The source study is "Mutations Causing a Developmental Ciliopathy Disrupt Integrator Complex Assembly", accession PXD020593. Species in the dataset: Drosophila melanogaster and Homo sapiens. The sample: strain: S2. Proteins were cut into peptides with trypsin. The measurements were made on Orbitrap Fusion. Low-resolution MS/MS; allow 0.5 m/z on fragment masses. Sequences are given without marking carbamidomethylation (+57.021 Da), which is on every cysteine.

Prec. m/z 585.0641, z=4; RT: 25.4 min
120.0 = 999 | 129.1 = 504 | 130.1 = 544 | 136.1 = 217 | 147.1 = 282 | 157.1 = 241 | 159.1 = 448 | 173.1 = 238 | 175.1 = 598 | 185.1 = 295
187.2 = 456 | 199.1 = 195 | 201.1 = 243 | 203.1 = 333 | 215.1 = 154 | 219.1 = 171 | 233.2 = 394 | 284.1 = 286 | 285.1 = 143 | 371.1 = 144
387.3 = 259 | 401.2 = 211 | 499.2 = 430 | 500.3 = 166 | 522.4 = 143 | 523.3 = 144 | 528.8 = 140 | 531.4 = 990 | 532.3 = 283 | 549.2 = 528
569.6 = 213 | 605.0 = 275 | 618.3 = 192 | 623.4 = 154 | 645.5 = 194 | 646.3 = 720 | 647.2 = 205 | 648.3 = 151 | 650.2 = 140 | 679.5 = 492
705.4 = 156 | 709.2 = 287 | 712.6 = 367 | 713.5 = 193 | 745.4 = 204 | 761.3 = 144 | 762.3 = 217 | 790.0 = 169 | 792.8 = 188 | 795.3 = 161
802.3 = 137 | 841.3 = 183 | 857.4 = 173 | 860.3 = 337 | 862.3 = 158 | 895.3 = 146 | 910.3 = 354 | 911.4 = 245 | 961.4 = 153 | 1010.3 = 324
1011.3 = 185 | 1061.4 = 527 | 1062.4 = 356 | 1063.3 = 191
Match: TTVTLDKDAFALPADKEFNLK (prob. 99%)
Modifications: none
Error: +0.4 ppm
Intensity explained: 36%
Bonds covered: 7 of 20
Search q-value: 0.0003
Source protein: Recombination repair protein 1 (Rrp1, P27864)
Residues: 408-428
Annotation: F immonium at 120.0 | y9²⁺ at 531.4 | a2 at 175.1 | y9 at 1061.4 | y1-H2O at 129.1 | y18³⁺ at 679.5 | y19³⁺ at 712.6 | y9+i at 1062.4 | b2 at 203.1 | b2-H2O at 185.1 | b3-H2O at 284.1 | y1 at 147.1 | b8-NH3 at 857.4 | y14²⁺ at 790.0 | y11²⁺ at 623.4 | y5 at 650.2